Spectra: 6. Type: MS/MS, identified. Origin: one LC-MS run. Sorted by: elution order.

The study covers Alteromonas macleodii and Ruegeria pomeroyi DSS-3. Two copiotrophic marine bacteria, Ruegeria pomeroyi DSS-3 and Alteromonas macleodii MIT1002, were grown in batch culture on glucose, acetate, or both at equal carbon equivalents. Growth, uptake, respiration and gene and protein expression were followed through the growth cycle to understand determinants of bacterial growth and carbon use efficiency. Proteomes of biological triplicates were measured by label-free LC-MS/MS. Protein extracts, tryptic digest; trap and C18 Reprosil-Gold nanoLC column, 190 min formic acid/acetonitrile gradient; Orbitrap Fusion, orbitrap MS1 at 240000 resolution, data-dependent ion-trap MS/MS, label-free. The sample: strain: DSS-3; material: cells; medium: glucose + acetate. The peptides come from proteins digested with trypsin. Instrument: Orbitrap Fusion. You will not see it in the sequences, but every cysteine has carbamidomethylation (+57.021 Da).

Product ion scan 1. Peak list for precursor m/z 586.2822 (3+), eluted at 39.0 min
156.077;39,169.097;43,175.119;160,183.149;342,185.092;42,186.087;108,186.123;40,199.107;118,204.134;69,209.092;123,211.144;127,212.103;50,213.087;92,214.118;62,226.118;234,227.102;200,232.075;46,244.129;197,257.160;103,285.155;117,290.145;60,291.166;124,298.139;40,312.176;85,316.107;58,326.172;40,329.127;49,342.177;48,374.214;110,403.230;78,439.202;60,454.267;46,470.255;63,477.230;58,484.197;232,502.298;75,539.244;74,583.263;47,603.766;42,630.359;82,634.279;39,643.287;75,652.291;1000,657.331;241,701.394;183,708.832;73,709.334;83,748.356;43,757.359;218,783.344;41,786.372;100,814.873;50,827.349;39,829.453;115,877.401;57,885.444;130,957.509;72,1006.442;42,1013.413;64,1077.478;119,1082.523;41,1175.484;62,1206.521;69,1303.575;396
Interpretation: KDPLPEAEERDGESGK
Chance of being right: 99%
Mass error: -1.6 ppm
Intensity explained: 57%
Bonds covered: 12 of 15
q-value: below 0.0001
Order taken from the database: R10-D11, G12-E13, G15-K16
Annotation:
156.077;39 "n/a",169.097;43 "n/a",175.119;160 "n/a",183.149;342 "int(PL-28)",185.092;42 "int(DP-28)",186.087;108 "n/a",186.123;40 "y2-18",199.107;118 "n/a",204.134;69 "y2",209.092;123 "n/a",211.144;127 "int(PL)",212.103;50 "n/a",213.087;92 "int(DP)",214.118;62 "n/a",226.118;234 "b2-18",227.102;200 "b2-17",232.075;46 "n/a",244.129;197 "b2",257.160;103 "n/a",285.155;117 "n/a",290.145;60 "n/a",291.166;124 "y3",298.139;40 "int(PEA)",312.176;85 "n/a",316.107;58 "n/a",326.172;40 "int(DPL)",329.127;49 "n/a",342.177;48 "n/a",374.214;110 "n/a",403.230;78 "n/a",439.202;60 "y8^2",454.267;46 "b4",470.255;63 "n/a",477.230;58 "y5",484.197;232 "n/a",502.298;75 "n/a",539.244;74 "y10^2",583.263;47 "n/a",603.766;42 "y11^2",630.359;82 "n/a",634.279;39 "n/a",643.287;75 "y12-18^2",652.291;1000 "y12^2",657.331;241 "n/a",701.394;183 "n/a",708.832;73 "y13^2",709.334;83 "y13^2 M+1",748.356;43 "y7",757.359;218 "y14^2",783.344;41 "n/a",786.372;100 "n/a",814.873;50 "y15^2",827.349;39 "n/a",829.453;115 "n/a",877.401;57 "y8",885.444;130 "n/a",957.509;72 "n/a",1006.442;42 "y9",1013.413;64 "n/a",1077.478;119 "y10",1082.523;41 "n/a",1175.484;62 "n/a",1206.521;69 "y11",1303.575;396 "y12"
Likely also present: GGAVVEPADGAAR, 2+, precursor 585.30. Ions: y1 175.119, b3 186.087, b4 285.155, y4 374.214, y7 657.331, y8 786.372, y9 885.444

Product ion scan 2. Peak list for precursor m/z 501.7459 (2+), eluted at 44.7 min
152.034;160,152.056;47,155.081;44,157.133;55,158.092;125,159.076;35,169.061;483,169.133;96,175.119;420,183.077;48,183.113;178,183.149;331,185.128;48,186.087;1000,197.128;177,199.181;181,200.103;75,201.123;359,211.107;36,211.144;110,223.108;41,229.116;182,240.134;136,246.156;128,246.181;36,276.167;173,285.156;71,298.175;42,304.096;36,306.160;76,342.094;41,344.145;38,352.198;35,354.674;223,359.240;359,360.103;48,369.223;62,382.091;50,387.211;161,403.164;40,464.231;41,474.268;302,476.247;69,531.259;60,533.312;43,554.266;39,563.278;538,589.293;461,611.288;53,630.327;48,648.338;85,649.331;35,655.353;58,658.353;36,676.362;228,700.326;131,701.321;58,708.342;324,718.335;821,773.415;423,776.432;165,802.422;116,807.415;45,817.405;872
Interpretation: GQVEDDLAR
Chance of being right: 99%
Mass error: -0.5 ppm
Intensity explained: 49%
Bonds covered: 7 of 8
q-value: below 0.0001
Order taken from the database: G1-Q2
Annotation:
152.034;160 "n/a",152.056;47 "n/a",155.081;44 "n/a",157.133;55 "int(LA-28)",158.092;125 "a2",159.076;35 "n/a",169.061;483 "b2-17",169.133;96 "n/a",175.119;420 "y1",183.077;48 "n/a",183.113;178 "n/a",183.149;331 "n/a",185.128;48 "int(LA)",186.087;1000 "b2",197.128;177 "n/a",199.181;181 "n/a",200.103;75 "n/a",201.123;359 "n/a",211.107;36 "n/a",211.144;110 "n/a",223.108;41 "n/a",229.116;182 "n/a",240.134;136 "n/a",246.156;128 "y2",246.181;36 "n/a",276.167;173 "n/a",285.156;71 "b3",298.175;42 "n/a",304.096;36 "n/a",306.160;76 "n/a",342.094;41 "int(EDD-18)",344.145;38 "int(VED)",352.198;35 "n/a",354.674;223 "n/a",359.240;359 "y3",360.103;48 "int(EDD)",369.223;62 "n/a",382.091;50 "n/a",387.211;161 "n/a",403.164;40 "n/a",464.231;41 "y8-18^2",474.268;302 "y4",476.247;69 "n/a",531.259;60 "n/a",533.312;43 "n/a",554.266;39 "n/a",563.278;538 "n/a",589.293;461 "y5",611.288;53 "n/a",630.327;48 "n/a",648.338;85 "n/a",649.331;35 "n/a",655.353;58 "n/a",658.353;36 "n/a",676.362;228 "n/a",700.326;131 "y6-18",701.321;58 "n/a",708.342;324 "n/a",718.335;821 "y6",773.415;423 "n/a",776.432;165 "n/a",802.422;116 "n/a",807.415;45 "n/a",817.405;872 "y7"
Likely also present: VEPLSAETR, 2+, precursor 501.27. Ions: b2 229.116, y2 276.167, y4 476.247, y5 563.278, y6 676.362, y7 773.415

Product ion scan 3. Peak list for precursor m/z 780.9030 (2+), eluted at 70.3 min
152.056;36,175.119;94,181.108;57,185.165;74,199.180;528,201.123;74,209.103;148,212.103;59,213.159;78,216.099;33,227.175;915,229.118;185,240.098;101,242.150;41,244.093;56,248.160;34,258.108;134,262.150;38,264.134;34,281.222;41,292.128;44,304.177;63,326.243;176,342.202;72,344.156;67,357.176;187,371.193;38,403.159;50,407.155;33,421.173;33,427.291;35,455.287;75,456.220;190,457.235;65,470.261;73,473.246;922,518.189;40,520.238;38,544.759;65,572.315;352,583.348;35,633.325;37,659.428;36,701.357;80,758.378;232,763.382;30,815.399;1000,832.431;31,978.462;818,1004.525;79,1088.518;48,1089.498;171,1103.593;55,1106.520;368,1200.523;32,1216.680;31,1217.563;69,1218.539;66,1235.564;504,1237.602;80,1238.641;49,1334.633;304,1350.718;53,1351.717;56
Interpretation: ILVEQYGGEVPNSR
Chance of being right: 99%
Mass error: -1.9 ppm
Intensity explained: 87%
Bonds covered: 11 of 13
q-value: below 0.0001
Order taken from the database: P11-N12
Annotation:
152.056;36 "n/a",175.119;94 "y1",181.108;57 "n/a",185.165;74 "int(LV-28)",199.180;528 "a2",201.123;74 "int(VE-28)",209.103;148 "n/a",212.103;59 "int(PN)",213.159;78 "int(LV)",216.099;33 "n/a",227.175;915 "b2",229.118;185 "int(VE)",240.098;101 "int(EQ-18)",242.150;41 "n/a",244.093;56 "int(GGE)",248.160;34 "n/a",258.108;134 "int(EQ)",262.150;38 "y2",264.134;34 "int(QY-28)",281.222;41 "n/a",292.128;44 "int(QY)",304.177;63 "n/a",326.243;176 "b3",342.202;72 "int(LVE)",344.156;67 "n/a",357.176;187 "int(VEQ)",371.193;38 "n/a",403.159;50 "int(EQY-18)",407.155;33 "int(YGGE)",421.173;33 "int(EQY)",427.291;35 "a4",455.287;75 "b4",456.220;190 "y4-17",457.235;65 "n/a",470.261;73 "int(LVEQ)",473.246;922 "y4",518.189;40 "n/a",520.238;38 "int(VEQY)",544.759;65 "y10-18^2",572.315;352 "y5",583.348;35 "b5",633.325;37 "n/a",659.428;36 "n/a",701.357;80 "y6",758.378;232 "y7",763.382;30 "n/a",815.399;1000 "y8",832.431;31 "n/a",978.462;818 "y9",1004.525;79 "n/a",1088.518;48 "y10-18",1089.498;171 "y10-17",1103.593;55 "n/a",1106.520;368 "y10",1200.523;32 "n/a",1216.680;31 "n/a",1217.563;69 "y11-18",1218.539;66 "y11-17",1235.564;504 "y11",1237.602;80 "n/a",1238.641;49 "n/a",1334.633;304 "y12",1350.718;53 "n/a",1351.717;56 "n/a"
Likely also present: NTQLVLQEETGVTK, 2+, precursor 780.41. Ions: b2 216.099, y2 248.160, b3 344.156, y7 763.382, y9 1004.525, y10 1103.593, y11 1216.680

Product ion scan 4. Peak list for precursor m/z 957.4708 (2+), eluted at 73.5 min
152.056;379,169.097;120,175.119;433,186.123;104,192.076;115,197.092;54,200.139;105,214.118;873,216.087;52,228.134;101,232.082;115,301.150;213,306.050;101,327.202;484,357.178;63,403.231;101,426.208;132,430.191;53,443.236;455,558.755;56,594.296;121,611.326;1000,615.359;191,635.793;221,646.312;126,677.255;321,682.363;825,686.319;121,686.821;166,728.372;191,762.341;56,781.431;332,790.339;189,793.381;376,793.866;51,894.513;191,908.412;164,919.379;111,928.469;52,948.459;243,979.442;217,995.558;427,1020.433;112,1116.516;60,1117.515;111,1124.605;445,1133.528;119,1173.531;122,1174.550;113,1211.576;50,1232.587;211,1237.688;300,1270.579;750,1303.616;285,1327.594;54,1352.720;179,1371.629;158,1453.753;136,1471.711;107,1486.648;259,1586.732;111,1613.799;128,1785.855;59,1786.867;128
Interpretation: KGDCTDIETLVAPAPGNR
Chance of being right: 99%
Mass error: -2.2 ppm
Intensity explained: 52%
Bonds covered: 14 of 17
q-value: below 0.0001
Order taken from the database: P13-A14, P15-N17
Annotation:
152.056;379 "n/a",169.097;120 "b2-17",175.119;433 "y1",186.123;104 "b2",192.076;115 "n/a",197.092;54 "n/a",200.139;105 "n/a",214.118;873 "n/a",216.087;52 "n/a",228.134;101 "n/a",232.082;115 "n/a",301.150;213 "b3",306.050;101 "n/a",327.202;484 "n/a",357.178;63 "n/a",403.231;101 "n/a",426.208;132 "y4-17",430.191;53 "n/a",443.236;455 "y4",558.755;56 "n/a",594.296;121 "y6-17",611.326;1000 "y6",615.359;191 "n/a",635.793;221 "n/a",646.312;126 "n/a",677.255;321 "b6",682.363;825 "y7",686.319;121 "n/a",686.821;166 "n/a",728.372;191 "n/a",762.341;56 "a7",781.431;332 "y8",790.339;189 "b7",793.381;376 "n/a",793.866;51 "n/a",894.513;191 "y9",908.412;164 "n/a",919.379;111 "b8",928.469;52 "n/a",948.459;243 "precursor-18^2",979.442;217 "n/a",995.558;427 "y10",1020.433;112 "b9",1116.516;60 "n/a",1117.515;111 "n/a",1124.605;445 "y11",1133.528;119 "n/a",1173.531;122 "n/a",1174.550;113 "n/a",1211.576;50 "n/a",1232.587;211 "b11",1237.688;300 "y12",1270.579;750 "n/a",1303.616;285 "b12",1327.594;54 "n/a",1352.720;179 "y13",1371.629;158 "n/a",1453.753;136 "y14",1471.711;107 "b14",1486.648;259 "n/a",1586.732;111 "n/a",1613.799;128 "y15",1785.855;59 "y17",1786.867;128 "n/a"

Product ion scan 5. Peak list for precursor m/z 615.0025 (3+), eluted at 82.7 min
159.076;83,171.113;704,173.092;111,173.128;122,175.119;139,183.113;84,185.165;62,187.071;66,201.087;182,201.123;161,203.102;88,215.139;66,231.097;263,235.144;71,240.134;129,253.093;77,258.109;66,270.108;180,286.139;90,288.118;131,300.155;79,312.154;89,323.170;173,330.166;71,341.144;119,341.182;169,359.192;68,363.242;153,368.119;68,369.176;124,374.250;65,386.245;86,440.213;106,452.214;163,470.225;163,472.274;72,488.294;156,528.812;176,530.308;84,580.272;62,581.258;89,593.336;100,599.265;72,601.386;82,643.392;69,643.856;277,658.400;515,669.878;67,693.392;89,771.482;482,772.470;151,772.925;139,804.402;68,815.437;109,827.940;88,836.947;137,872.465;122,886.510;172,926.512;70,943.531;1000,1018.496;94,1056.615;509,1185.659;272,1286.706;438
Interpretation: DPVFRSKLIETGVPER
Chance of being right: 90%
Mass error: -7.7 ppm
Intensity explained: 33%
Bonds covered: 6 of 15
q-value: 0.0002
Order taken from the database: D1-V3, F4-L8, G12-E15
Annotation:
159.076;83 "n/a",171.113;704 "n/a",173.092;111 "n/a",173.128;122 "n/a",175.119;139 "y1",183.113;84 "n/a",185.165;62 "n/a",187.071;66 "n/a",201.087;182 "n/a",201.123;161 "n/a",203.102;88 "n/a",215.139;66 "n/a",231.097;263 "n/a",235.144;71 "n/a",240.134;129 "n/a",253.093;77 "n/a",258.109;66 "n/a",270.108;180 "int(ETG-18)",286.139;90 "n/a",288.118;131 "int(ETG)",300.155;79 "n/a",312.154;89 "b3",323.170;173 "n/a",330.166;71 "n/a",341.144;119 "n/a",341.182;169 "n/a",359.192;68 "n/a",363.242;153 "n/a",368.119;68 "n/a",369.176;124 "n/a",374.250;65 "n/a",386.245;86 "n/a",440.213;106 "n/a",452.214;163 "n/a",470.225;163 "n/a",472.274;72 "b8^2",488.294;156 "n/a",528.812;176 "b9^2",530.308;84 "n/a",580.272;62 "n/a",581.258;89 "n/a",593.336;100 "b10^2",599.265;72 "n/a",601.386;82 "n/a",643.392;69 "n/a",643.856;277 "b11^2",658.400;515 "n/a",669.878;67 "n/a",693.392;89 "n/a",771.482;482 "n/a",772.470;151 "n/a",772.925;139 "n/a",804.402;68 "n/a",815.437;109 "n/a",827.940;88 "n/a",836.947;137 "n/a",872.465;122 "n/a",886.510;172 "n/a",926.512;70 "b8-17",943.531;1000 "b8",1018.496;94 "n/a",1056.615;509 "b9",1185.659;272 "b10",1286.706;438 "b11"

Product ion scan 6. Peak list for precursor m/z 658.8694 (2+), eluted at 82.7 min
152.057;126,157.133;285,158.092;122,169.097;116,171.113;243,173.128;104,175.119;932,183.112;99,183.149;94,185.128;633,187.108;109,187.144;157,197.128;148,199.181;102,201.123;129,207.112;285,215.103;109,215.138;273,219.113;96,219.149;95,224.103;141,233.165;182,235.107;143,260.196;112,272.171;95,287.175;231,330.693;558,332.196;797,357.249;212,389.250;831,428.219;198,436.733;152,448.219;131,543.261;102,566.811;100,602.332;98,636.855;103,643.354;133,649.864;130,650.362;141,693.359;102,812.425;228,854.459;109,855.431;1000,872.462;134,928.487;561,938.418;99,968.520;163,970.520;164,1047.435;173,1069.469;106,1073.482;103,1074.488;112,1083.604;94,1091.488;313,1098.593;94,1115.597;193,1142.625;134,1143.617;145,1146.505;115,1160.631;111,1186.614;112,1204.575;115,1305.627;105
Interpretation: LAFLPDRDLTR
Chance of being right: 99%
Mass error: -0.4 ppm
Intensity explained: 59%
Bonds covered: 7 of 10
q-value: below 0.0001
Order taken from the database: P5-D6, R7-D8, L9-T10
Annotation:
152.057;126 "n/a",157.133;285 "a2",158.092;122 "y1-17",169.097;116 "n/a",171.113;243 "n/a",173.128;104 "n/a",175.119;932 "y1",183.112;99 "n/a",183.149;94 "n/a",185.128;633 "b2",187.108;109 "n/a",187.144;157 "int(LT-28)",197.128;148 "int(LT-18)",199.181;102 "n/a",201.123;129 "n/a",207.112;285 "n/a",215.103;109 "n/a",215.138;273 "int(LT)",219.113;96 "int(AF)",219.149;95 "n/a",224.103;141 "n/a",233.165;182 "n/a",235.107;143 "n/a",260.196;112 "n/a",272.171;95 "n/a",287.175;231 "n/a",330.693;558 "y5^2",332.196;797 "b3",357.249;212 "n/a",389.250;831 "y3",428.219;198 "y7-17^2",436.733;152 "y7^2",448.219;131 "n/a",543.261;102 "n/a",566.811;100 "y9^2",602.332;98 "y10^2",636.855;103 "n/a",643.354;133 "y5-17",649.864;130 "precursor-18^2",650.362;141 "precursor-17^2",693.359;102 "n/a",812.425;228 "n/a",854.459;109 "n/a",855.431;1000 "y7-17",872.462;134 "y7",928.487;561 "b8",938.418;99 "n/a",968.520;163 "y8-17",970.520;164 "n/a",1047.435;173 "n/a",1069.469;106 "n/a",1073.482;103 "n/a",1074.488;112 "n/a",1083.604;94 "n/a",1091.488;313 "n/a",1098.593;94 "n/a",1115.597;193 "n/a",1142.625;134 "b10",1143.617;145 "n/a",1146.505;115 "n/a",1160.631;111 "n/a",1186.614;112 "y10-17",1204.575;115 "n/a",1305.627;105 "n/a"